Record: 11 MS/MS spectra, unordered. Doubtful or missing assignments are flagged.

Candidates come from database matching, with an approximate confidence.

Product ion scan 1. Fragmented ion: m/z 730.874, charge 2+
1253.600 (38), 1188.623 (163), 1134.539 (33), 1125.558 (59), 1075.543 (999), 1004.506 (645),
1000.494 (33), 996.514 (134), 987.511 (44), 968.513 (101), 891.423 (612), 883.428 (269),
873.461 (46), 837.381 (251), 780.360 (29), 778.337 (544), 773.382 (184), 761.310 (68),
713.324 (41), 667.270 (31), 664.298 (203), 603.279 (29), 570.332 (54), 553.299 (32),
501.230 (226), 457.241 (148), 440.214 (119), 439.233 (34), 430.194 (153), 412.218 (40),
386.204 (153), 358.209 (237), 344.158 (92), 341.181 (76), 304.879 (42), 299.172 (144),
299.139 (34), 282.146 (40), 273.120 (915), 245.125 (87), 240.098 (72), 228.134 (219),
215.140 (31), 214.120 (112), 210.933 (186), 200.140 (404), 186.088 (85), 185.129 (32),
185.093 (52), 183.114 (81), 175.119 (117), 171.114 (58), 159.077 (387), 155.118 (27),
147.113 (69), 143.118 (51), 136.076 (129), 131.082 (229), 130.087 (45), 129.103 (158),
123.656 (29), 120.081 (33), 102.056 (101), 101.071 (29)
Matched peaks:
y1	147.113
y4	430.194
y5	501.230
y6	664.298
y7	778.337
y8	891.423
y9	1004.506
y10	1075.543
y11	1188.623
b2	159.077
b3	273.120
b4	386.204
b5	457.241
y1-H2O	129.103
y1-NH3	130.087
y7-NH3	761.310
b5-H2O	439.233
b5-NH3	440.214
b6-NH3	553.299
a2	131.082
a3	245.125
a4	358.209
int(IA)	185.129
int(AN)	186.088
int(NI-CO)	200.140
int(NI)	228.134
int(ANI)	299.172
imm E	102.056
imm Y	136.076
Likeliest peptide: SANIALINYAD(-18.01)GEK
Posterior probability: 0.80
Competing matches: SANIALINYADGE(-18.01)K (0.10)
The doubt is over which residue is modified.
Protein match: Large ribosomal subunit protein uL2 (rplB, P42919)
Taxon: Bacillus subtilis

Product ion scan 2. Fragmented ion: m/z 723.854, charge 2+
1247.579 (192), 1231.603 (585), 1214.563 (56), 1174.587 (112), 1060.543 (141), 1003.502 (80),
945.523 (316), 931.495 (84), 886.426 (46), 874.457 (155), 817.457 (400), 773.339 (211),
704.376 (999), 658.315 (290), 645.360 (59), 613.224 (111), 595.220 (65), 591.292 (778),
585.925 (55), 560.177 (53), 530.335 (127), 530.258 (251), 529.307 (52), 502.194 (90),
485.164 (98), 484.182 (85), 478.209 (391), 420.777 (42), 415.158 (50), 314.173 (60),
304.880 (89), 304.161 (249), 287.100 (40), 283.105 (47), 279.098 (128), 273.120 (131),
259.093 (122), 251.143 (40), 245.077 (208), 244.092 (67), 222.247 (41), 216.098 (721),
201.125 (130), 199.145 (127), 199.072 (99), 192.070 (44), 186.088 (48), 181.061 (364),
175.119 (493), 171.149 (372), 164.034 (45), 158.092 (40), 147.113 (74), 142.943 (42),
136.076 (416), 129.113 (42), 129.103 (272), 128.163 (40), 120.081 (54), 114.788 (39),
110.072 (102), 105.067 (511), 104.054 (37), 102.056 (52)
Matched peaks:
y1	175.119
y2	304.161
y3	478.209
y4	591.292
y5	704.376
y6	817.457
y7	945.523
y8	1060.543
y9	1174.587
y10	1231.603
b2	216.098
b3	273.120
b5	502.194
y1-NH3	158.092
b2-NH3	199.072
b5-H2O	484.182
b5-NH3	485.164
b6-NH3	613.224
int(QG)	186.088
int(DQ)	244.092
int(GND)	287.100
int(QGND)	415.158
imm E	102.056
imm R	129.113
Likeliest peptide: SQGNDQIILC[+71.0371]ER
Posterior probability: 0.90
Competing matches: none found
Protein match: Protein AroA(G) (aroA, P39912)
Taxon: Bacillus subtilis

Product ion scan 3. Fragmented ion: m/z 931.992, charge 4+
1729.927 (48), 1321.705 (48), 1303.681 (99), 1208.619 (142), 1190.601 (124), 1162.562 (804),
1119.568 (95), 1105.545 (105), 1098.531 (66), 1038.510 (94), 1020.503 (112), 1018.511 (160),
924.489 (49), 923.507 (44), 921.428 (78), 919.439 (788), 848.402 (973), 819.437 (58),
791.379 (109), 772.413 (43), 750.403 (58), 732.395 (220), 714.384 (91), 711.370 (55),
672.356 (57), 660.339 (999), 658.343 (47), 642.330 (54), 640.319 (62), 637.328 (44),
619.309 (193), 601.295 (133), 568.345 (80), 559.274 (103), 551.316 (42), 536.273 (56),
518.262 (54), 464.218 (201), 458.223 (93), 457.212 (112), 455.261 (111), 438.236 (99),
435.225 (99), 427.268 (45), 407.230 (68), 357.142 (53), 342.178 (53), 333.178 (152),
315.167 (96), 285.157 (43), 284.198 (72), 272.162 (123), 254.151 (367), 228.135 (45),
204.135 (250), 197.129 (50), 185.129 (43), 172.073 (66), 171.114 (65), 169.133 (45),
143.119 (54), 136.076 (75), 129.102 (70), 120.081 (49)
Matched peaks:
y2	204.135
y3	333.178
y4	464.218
y6	660.339
b3	272.162
b4	435.225
b5	536.273
b7	750.403
b10	1038.510
b12	1208.619
b13	1321.705
y1-H2O	129.102
y3-H2O	315.167
y6-H2O	642.330
b3-H2O	254.151
b5-H2O	518.262
b6-H2O	619.309
b7-H2O	732.395
b10-H2O	1020.503
b11-H2O	1119.568
b12-H2O	1190.601
b13-H2O	1303.681
a4	407.230
int(VA-CO)	143.119
int(PV-CO)	169.133
int(VA)	171.114
int(GN)	172.073
int(AI)	185.129
int(PV)	197.129
int(NI)	228.135
int(VAI)	284.198
int(LGN)	285.157
int(GLGN)	342.178
int(PVME)	457.212
imm Y	136.076
Likeliest peptide: ASIYTTISNSVAIVTDGTAILGLGNIGSVAGM(+15.99)PVMEGK as its M+1 isotope
Posterior probability: 0.80
Competing matches: ASIYTTISNSVAIVTDGTAILGLGN(+0.98)IGSVAGM(+15.99)PVMEGK (0.05)
The extra dalton could be deamidation or an isotope peak.
Protein match: NAD-dependent malic enzyme 1 (mleA, P54572)
Taxon: Bacillus subtilis

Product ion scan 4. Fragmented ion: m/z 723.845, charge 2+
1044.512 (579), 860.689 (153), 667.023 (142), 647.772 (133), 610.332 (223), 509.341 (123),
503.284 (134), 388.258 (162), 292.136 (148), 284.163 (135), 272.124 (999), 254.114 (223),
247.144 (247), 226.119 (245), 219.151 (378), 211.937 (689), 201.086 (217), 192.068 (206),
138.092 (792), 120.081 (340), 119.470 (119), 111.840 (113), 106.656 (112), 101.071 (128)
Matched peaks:
y3	388.258
y4	503.284
y9	1044.512
b2	201.086
b3	272.124
b3-H2O	254.114
imm Q	101.071
Likeliest peptide: EAAMPDLTDDQLK
Posterior probability: 0.85
Competing matches: none found
Calculated mass: 1445.6708 Da
Explained intensity: 36%
Protein match: Pyruvate dehydrogenase E1 component subunit alpha (pdhA, P21881)
Taxon: Bacillus subtilis

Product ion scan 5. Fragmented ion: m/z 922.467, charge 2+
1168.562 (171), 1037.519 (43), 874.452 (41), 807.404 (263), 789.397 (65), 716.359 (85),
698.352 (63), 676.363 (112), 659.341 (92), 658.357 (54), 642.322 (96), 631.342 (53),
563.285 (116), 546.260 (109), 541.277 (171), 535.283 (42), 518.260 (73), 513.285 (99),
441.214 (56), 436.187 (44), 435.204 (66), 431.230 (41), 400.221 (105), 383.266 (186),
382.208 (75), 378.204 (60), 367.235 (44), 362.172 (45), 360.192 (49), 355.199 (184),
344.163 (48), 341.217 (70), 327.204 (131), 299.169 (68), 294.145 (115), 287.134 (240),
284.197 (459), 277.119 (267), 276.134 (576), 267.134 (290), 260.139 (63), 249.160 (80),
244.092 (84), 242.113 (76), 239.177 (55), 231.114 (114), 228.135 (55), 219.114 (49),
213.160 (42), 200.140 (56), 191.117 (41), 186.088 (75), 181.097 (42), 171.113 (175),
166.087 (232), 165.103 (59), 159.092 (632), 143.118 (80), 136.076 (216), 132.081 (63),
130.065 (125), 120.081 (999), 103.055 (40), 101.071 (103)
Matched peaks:
y1	166.087
y2	267.134
y7	807.404
y10	1168.562
b3	378.204
b5	563.285
b6	676.363
b8	874.452
b9	1037.519
y3-H2O	435.204
y7-H2O	789.397
b3-H2O	360.192
b4-H2O	431.230
b5-NH3	546.260
b6-H2O	658.357
b6-NH3	659.341
a2	249.160
int(GL-CO)	143.118
int(GL)	171.113
int(AN)	186.088
int(NI-CO)	200.140
int(NI)	228.135
int(PSG)	242.113
int(TAN)	287.134
int(ANI)	299.169
int(PTY-H2O)	344.163
int(PSGL)	355.199
int(PTY)	362.172
int(TANI)	400.221
int(PSGLW)	541.277
int(PSGLWT)	642.322
imm F	120.081
imm Y	136.076
imm W	159.092
Likeliest peptide: LYTANIPTYPSGLWTF
Posterior probability: 0.90
Competing matches: none found
Calculated mass: 1842.9192 Da
Explained intensity: 61%
Protein match: Polyamine aminopropyltransferase (speE, P70998)
Taxon: Bacillus subtilis

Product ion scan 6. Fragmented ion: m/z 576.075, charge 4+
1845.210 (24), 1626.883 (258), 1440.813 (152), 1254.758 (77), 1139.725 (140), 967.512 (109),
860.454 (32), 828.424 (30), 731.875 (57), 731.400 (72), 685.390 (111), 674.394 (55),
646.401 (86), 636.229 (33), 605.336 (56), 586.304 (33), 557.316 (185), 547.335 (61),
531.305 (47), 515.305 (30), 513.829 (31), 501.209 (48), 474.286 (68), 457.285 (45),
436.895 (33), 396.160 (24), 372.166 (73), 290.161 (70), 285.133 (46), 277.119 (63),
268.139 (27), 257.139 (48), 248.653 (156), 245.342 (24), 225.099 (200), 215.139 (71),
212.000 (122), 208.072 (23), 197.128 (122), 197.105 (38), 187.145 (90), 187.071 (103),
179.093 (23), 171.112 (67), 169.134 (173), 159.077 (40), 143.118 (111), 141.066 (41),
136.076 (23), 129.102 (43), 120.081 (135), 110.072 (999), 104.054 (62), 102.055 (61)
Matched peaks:
y4	515.305
y8²⁺	457.285
y9²⁺	513.829
y10	1139.725
y11	1254.758
y12²⁺	685.390
y13	1440.813
y15	1626.883
b4	474.286
b6	674.394
b8	860.454
b5-H2O	557.316
a6	646.401
imm E	102.055
imm F	120.081
Likeliest peptide: RLGFTVGEADDLLVVTVPSRR as its M+1 isotope
Posterior probability: 0.90
Competing matches: none found
Calculated mass: 2299.2648 Da
Explained intensity: 30%
Protein match: Phenylalanine--tRNA ligase beta subunit (pheT, P17922)
Taxon: Bacillus subtilis

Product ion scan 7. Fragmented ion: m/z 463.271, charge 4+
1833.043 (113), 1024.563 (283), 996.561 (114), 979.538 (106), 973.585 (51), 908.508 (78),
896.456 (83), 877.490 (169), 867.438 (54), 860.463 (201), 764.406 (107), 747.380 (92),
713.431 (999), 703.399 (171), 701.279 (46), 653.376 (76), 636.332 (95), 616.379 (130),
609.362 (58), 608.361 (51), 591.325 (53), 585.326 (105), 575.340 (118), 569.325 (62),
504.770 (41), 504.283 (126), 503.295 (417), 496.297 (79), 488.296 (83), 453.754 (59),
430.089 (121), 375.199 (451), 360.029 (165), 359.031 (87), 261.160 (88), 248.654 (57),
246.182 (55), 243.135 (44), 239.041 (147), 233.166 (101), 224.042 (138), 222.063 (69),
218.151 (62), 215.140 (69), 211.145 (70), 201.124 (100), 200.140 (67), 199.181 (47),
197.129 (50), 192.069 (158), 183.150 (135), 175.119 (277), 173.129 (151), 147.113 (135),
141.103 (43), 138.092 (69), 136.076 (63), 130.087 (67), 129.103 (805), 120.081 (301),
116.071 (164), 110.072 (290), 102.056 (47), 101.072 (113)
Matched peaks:
y1	175.119
y3	375.199
y4	503.295
y5	616.379
y6	713.431
y8	973.585
b6	764.406
b7	877.490
b8	1024.563
b9²⁺	569.325
b6-NH3	747.380
b7-NH3	860.463
a8	996.561
int(IP-CO)	183.150
int(IP)	211.145
int(LE-CO)	215.140
int(LF-CO)	233.166
int(LE)	243.135
int(LF)	261.160
imm Q	101.072
imm E	102.056
imm H	110.072
imm F	120.081
Likeliest peptide: KLEQHQLFIPLKGE(+14.02)R
Posterior probability: 0.90
Competing matches: none found
Calculated mass: 1849.0574 Da
Explained intensity: 51%
Protein match: UDP-N-acetylmuramoyl-tripeptide--D-alanyl-D-alanine ligase (murF, P96613)
Taxon: Bacillus subtilis

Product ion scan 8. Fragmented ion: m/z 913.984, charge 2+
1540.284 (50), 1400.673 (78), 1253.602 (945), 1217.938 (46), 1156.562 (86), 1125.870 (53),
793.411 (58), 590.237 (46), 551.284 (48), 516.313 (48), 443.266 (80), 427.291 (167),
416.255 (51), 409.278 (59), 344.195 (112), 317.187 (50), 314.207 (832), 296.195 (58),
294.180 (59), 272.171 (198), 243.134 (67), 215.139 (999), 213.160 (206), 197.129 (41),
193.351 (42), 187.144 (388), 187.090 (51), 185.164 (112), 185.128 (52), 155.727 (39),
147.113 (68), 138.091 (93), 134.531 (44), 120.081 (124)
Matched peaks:
y1	147.113
y2	294.180
y4	551.284
y6	793.411
y9	1156.562
y10	1253.602
y11	1400.673
b2	215.139
b3	314.207
b4	427.291
b2-H2O	197.129
b3-H2O	296.195
b4-H2O	409.278
a2	187.144
int(LV-CO)	185.164
int(LV)	213.160
int(EL)	243.134
imm F	120.081
Likeliest peptide: TLVLFPSFEELNE(+14.02)FK
Posterior probability: 0.80
Competing matches: TLVLFPSFEE(+14.02)LNEFK (0.05)
The doubt is over which residue is modified.
Protein match: Probable ATP-dependent helicase YpvA (ypvA, P50831)
Taxon: Bacillus subtilis

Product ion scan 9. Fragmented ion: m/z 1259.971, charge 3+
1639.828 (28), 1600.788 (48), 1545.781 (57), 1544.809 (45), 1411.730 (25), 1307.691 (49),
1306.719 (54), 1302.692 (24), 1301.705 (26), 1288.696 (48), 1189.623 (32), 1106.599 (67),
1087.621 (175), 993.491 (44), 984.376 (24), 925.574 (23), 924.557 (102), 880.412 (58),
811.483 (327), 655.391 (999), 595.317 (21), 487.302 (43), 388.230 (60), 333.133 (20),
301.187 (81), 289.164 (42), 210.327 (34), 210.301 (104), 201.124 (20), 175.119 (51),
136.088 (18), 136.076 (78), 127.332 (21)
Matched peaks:
y1	175.119
y2	289.164
y3	388.230
y4	487.302
y6	655.391
y8	811.483
y9	924.557
y10	1087.621
y12	1301.705
y15	1544.809
b8	880.412
b9	993.491
b10	1106.599
b12	1306.719
b11-H2O	1189.623
b11-H2O²⁺	595.317
b12-H2O	1288.696
b15-H2O	1639.828
int(SI)	201.124
imm Y	136.076
Likeliest peptide: AILHN(+0.98)ENSILTVSTYLDGQYGADDVYIGVPAVVNR
Posterior probability: 0.45
Competing matches: AILHNEN(+0.98)SILTVSTYLDGQYGADDVYIGVPAVVNR (0.40)
The doubt is over which residue is modified.
Protein match: L-lactate dehydrogenase (ldh, P13714)
Taxon: Bacillus subtilis

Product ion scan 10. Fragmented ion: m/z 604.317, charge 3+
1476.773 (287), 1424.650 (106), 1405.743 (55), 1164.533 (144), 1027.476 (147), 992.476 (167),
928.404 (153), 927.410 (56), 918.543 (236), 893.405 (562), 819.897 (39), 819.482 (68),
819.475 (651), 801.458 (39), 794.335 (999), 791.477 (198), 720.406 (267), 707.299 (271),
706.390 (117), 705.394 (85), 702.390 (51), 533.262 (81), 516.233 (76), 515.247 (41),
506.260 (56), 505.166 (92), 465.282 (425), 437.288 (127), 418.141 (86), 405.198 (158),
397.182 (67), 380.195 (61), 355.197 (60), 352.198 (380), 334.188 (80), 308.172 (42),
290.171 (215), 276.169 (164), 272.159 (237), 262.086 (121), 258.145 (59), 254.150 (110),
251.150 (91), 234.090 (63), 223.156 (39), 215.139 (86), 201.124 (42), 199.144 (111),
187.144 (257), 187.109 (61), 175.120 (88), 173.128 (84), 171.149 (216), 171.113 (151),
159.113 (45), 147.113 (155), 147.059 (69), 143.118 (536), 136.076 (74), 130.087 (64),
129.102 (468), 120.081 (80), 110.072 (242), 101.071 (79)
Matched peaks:
y1	147.113
y2	290.171
y3	405.198
y4	533.262
y5	707.299
y6	794.335
y7	893.405
y8	992.476
b2	215.139
b3	352.198
b4	465.282
b7	720.406
b8	819.475
b9	918.543
y1-H2O	129.102
y1-NH3	130.087
y2-H2O	272.159
y4-H2O	515.247
y4-NH3	516.233
b3-H2O	334.188
b7-H2O	702.390
b8-H2O	801.458
a2	187.144
a4	437.288
a8	791.477
int(VS-CO)	159.113
int(VV-CO)	171.149
int(VS)	187.109
int(VV)	199.144
int(HL-CO)	223.156
int(SC[+71.0371]-CO)	234.090
int(HL)	251.150
int(TGV)	258.145
int(SC[+71.0371])	262.086
int(PTGV)	355.197
int(C[+71.0371]QD)	418.141
imm Q	101.071
imm H	110.072
Likeliest peptide: LTHLPTGVVVSC[+71.0371]QDE[+14.0157]K
Posterior probability: 0.40
Competing matches: none found

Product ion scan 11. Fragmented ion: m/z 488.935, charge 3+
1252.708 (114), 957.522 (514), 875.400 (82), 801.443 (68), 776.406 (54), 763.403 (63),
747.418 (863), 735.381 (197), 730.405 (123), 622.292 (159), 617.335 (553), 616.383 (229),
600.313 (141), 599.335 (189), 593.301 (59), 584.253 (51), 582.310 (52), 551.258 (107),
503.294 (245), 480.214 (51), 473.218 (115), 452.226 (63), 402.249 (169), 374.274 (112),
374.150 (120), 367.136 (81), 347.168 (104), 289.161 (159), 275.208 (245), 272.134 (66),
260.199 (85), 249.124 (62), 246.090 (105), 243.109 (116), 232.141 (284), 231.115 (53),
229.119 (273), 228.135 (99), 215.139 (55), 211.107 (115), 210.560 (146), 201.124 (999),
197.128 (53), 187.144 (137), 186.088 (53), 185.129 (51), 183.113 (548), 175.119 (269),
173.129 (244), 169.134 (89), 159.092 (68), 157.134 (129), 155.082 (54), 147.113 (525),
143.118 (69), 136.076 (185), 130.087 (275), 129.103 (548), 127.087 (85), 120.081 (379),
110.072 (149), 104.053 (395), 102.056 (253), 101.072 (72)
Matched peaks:
y1	175.119
y2	289.161
y3	402.249
y4	503.294
y5	617.335
y7	801.443
b2	228.135
b4	480.214
b5	593.301
b7	735.381
y2-NH3	272.134
y5-H2O	599.335
y5-NH3	600.313
b2-NH3	211.107
a4	452.226
int(NHN(+0.98))	367.136
imm H	110.072
Likeliest peptide: INHN(+0.98)IAALNTLNR
Posterior probability: 0.70
Competing matches: IN(+0.98)HNIAALNTLNR (0.25)
The doubt is over which residue is modified.
Protein match: Flagellin (hag, P02968)
Taxon: Bacillus subtilis

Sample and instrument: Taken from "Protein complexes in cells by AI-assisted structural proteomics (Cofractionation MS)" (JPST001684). Sample origin: Bacillus subtilis subsp. subtilis str. 168. The protease used was trypsin. For these measurements the instrument was Q Exactive.